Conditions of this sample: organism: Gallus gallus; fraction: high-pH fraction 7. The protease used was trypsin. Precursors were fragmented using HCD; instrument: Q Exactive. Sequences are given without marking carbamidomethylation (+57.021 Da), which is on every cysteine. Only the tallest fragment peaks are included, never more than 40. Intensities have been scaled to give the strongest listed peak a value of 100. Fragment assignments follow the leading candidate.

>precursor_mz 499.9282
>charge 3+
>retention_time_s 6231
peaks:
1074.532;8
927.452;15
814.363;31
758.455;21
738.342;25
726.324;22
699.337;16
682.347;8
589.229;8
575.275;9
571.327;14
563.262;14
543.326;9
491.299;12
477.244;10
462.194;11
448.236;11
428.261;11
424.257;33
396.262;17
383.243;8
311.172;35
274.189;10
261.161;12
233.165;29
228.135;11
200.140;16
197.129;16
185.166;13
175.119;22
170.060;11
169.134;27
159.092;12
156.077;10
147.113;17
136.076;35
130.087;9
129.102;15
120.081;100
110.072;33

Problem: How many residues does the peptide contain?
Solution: The peptide has 13 residues.

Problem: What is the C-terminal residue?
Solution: Lysine, i.e. K.

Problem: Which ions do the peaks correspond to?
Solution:
ion	m/z
Imm-F	120.081
b3	311.172
b4	424.257
Imm-H	110.072
y7	814.363
internal IF-CO	233.165
a2	169.134
a4	396.262
y1	147.113
y6	699.337
b2	197.129
internal NI-CO	200.140
y1-H2O	129.102
y8	927.452
b5	571.327
internal IF	261.161
internal NI	228.135
y1-NH3	130.087
y9	1074.532
y3	383.243

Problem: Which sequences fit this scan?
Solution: PVNIFLDSNDHVK (0.99)

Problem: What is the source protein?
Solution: eIF-2-alpha kinase GCN2 (EIF2AK4, A0A8V0ZWC7, Gallus gallus), residues 824 to 836.

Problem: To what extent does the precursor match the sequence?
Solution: Calculated m/z: 499.9281; error: +0.3 ppm.

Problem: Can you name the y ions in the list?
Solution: y1, y3, y6, y7, y8 and y9.

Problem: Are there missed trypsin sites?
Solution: No missed cleavages.